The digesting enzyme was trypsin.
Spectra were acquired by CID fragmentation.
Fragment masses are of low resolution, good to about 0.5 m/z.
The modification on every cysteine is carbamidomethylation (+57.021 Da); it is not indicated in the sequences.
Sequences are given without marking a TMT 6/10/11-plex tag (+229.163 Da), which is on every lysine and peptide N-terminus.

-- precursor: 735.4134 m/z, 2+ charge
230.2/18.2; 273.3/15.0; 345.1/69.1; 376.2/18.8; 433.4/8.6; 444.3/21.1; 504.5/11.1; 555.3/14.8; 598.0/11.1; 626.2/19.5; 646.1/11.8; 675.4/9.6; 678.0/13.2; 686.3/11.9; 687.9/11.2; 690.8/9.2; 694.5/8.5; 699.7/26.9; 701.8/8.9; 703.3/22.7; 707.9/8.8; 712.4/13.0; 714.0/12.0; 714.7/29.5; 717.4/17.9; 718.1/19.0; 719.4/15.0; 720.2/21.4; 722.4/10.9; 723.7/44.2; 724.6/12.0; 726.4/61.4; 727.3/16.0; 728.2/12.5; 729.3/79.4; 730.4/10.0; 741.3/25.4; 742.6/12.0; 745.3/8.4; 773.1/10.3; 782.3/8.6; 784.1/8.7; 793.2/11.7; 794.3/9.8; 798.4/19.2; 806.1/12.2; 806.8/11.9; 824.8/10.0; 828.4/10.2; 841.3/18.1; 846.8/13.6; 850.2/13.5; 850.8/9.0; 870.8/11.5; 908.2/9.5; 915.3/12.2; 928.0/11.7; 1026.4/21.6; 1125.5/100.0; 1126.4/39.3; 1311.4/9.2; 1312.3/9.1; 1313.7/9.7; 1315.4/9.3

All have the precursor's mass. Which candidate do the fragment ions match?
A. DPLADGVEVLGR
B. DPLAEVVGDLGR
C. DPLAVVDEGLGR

A

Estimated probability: 99%
Interpreted peaks: 345.1 (y3 or b1) | 444.3 (y4) | 555.3 (b3) | 626.2 (b4) | 726.4 (parent-18(2+)) | 729.3 (y7) | 730.4 (y7+i) | 741.3 (b5) | 798.4 (b6) | 915.3 (y9) | 1026.4 (b8) | 1125.5 (y11) | 1126.4 (y11+i)